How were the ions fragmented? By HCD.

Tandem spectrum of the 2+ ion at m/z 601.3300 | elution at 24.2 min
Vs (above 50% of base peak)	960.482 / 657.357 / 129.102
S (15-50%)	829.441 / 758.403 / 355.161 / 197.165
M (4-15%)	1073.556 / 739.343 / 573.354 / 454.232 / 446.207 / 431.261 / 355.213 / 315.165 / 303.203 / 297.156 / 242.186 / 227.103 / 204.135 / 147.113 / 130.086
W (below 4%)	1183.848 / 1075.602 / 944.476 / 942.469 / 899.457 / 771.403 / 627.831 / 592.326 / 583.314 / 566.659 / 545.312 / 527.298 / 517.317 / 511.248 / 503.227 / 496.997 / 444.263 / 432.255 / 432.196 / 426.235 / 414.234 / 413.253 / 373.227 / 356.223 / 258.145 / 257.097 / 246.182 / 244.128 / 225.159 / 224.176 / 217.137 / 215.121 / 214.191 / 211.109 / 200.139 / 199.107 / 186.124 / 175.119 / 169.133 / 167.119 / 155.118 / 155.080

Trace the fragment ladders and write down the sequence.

The precursor at m/z 601.3300, charge 2+, has a neutral mass of 1200.645 Da.

Series: y; read from: C-terminus; start: water plus a proton (19.018):
y1 147.113: +128.095 = K
y2 204.135: +57.022 = G
y3 303.203: +99.068 = V
y4 431.261: +128.058 = Q
y6 657.357: +226.096 = a gap (could be E + P, in either order)
y7 758.403: +101.046 = T
y8 829.441: +71.038 = A
y9 960.482: +131.041 = M
y10 1073.556: +113.074 = L/I
MH+ exceeds the last y ion by 128.10, corresponding to K

We read the b series from the N-terminus, starting from a proton (1.007):
b2 242.186: +241.179 = a gap (could be K + L/I, in either order)
b3 373.227: +131.041 = M
b4 444.263: +71.036 = A
b5 545.312: +101.049 = T
b7 771.403: +226.091 = a gap (could be E + P, in either order)
b8 899.457: +128.054 = Q
Remaining mass between the last b ion and MH+ - H2O: 284.19 = a gap (could be K + R, in either order)

Combined: KLMAT<226.091>QVGK. These steps give only the mass of each gap. L = Leu or Ile.

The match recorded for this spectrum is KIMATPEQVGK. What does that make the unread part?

226.091 Da is PE, whose residues add up to 226.095.
Its calculated mass is 1200.654 Da, and the precursor gives 1200.645.

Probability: 90%
Ion assignments: y1-18 (129.102), y1-17 (130.086), y1 (147.113), y2-18 (186.124), internal TP (199.107), y2 (204.135), a2 (214.191), b2-18 (224.176), b2-17 (225.159), internal PE (227.103), b2 (242.186), y3 (303.203), internal PEQ (355.161), b3-18 (355.213), b3 (373.227), y4-18 (413.253), y4-17 (414.234), y4 (431.261), b4 (444.263), internal PEQV (454.232), internal PEQVG (511.248), a5 (517.317), b5-18 (527.298), b5 (545.312), precursor-18^2 (592.326), y6 (657.357), y7 (758.403), b7 (771.403), y8 (829.441), b8 (899.457), y9-18 (942.469), y9 (960.482), y10 (1073.556)